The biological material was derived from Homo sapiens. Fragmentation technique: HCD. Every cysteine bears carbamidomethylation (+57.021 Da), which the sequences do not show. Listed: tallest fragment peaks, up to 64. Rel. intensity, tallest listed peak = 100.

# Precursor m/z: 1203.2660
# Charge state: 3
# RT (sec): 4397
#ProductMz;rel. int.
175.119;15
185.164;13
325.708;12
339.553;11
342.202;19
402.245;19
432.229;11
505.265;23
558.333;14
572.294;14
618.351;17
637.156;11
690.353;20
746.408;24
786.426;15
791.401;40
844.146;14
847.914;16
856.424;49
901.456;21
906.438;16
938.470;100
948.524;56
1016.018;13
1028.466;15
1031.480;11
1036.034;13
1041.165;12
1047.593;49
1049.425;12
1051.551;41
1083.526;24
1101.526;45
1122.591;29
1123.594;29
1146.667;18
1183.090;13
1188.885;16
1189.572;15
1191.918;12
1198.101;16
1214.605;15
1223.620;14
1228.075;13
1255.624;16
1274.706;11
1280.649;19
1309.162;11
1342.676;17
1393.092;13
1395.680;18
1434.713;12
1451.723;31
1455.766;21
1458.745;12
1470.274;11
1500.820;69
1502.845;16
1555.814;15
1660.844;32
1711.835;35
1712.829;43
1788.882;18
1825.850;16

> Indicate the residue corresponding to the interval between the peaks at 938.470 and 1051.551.
With a residue mass of 113.084, leucine or isoleucine (L/I) matches the gap of 113.081.

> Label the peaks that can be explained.
* 175.119 = y1
* 690.353 = y7
* 791.401 = y8
* 938.470 = y9
* 1051.551 = y10
* 1122.591 = y11
* 1223.620 = y12
* 1280.649 = y13
* 1451.723 = y15
* 1711.835 = y17
* 856.424 = y17^2
* 342.202 = b3
* 572.294 = b5
* 786.426 = b7
* 901.456 = b8
* 1101.526 = b10
* 1214.605 = b11
* 1342.676 = b12
* 1455.766 = b13
* 1434.713 = y15-17
* 847.914 = y17-17^2
* 1083.526 = b10-18
* 185.164 = a2
* 1123.594 = y11+i
* 1712.829 = y17+i

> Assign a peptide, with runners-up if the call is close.
VLETETLDEAIQIVNNNPYGNGTAIFTTNGATAR [0.99]

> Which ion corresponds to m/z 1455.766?
The peak at m/z 1455.766 is the ion b13, which here means the first 13 residues (VLETETLDEAIQI), charge 1+.